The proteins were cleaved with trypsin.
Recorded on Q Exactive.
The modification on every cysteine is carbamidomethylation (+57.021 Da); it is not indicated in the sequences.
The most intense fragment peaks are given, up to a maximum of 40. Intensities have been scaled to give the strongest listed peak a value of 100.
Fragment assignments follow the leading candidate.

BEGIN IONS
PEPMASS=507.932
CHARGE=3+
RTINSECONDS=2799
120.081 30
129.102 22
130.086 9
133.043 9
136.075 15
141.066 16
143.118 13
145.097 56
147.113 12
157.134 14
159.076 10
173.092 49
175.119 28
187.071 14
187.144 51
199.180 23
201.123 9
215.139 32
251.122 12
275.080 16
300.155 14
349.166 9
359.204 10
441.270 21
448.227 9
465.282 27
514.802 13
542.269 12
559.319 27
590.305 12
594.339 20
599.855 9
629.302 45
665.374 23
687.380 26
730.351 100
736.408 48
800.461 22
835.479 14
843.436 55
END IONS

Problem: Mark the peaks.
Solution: 129.102 -> y1-H2O | 130.086 -> y1-NH3 | 133.043 -> C(cam) immonium | 147.113 -> y1 | 159.076 -> a2 | 187.071 -> b2 | 300.155 -> b3 | 594.339 -> y6 | 665.374 -> y7 | 736.408 -> y8 | 835.479 -> y9

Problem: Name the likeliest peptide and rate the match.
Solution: ADLINCVAAGGPHVK
Match confidence: 0.99

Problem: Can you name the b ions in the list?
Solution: b2 and b3.